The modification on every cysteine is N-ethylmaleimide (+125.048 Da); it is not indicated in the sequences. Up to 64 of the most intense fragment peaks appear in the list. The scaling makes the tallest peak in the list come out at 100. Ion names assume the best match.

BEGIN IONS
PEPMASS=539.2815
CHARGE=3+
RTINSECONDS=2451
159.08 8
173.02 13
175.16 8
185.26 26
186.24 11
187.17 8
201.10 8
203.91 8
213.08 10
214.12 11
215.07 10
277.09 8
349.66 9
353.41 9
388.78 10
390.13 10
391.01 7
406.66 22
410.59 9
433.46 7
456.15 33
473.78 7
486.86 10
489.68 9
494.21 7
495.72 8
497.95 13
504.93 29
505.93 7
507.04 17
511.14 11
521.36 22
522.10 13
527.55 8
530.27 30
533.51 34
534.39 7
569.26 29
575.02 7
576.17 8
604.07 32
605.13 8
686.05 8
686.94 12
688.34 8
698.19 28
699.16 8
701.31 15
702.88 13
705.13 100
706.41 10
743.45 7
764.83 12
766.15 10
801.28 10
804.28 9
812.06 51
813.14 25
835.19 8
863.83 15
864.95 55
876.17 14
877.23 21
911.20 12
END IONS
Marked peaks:
203.91 y(2)
390.13 y(4)
504.93 y(5)
604.07 y(6)
705.13 y(7)
353.41 y(7)^2
804.28 y(8)
569.26 b(5)
698.19 b(6)
349.66 b(6)^2
812.06 b(7)
406.66 b(7)^2
911.20 b(8)
507.04 b(9)^2
456.15 b(4) or b(8)^2
533.51 parent-H2O^3
505.93 y(5) M+1
605.13 y(6) M+1
699.16 b(6) M+1
813.14 b(7) M+1
Proposed sequence: RDALLENVTVDAN[Deamidated]GK
How sure: strong
Modifications: deamidation on N13 | Monoisotopic mass: 1614.8213 Da | Precursor error: +0.8 ppm | Share of listed intensity explained: 47%

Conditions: Proteins were subjected to digestion with trypsin. Tandem mass spectra were obtained on Orbitrap Fusion Lumos by means of HCD fragmentation. Fragment masses are of low resolution, good to about 0.5 m/z.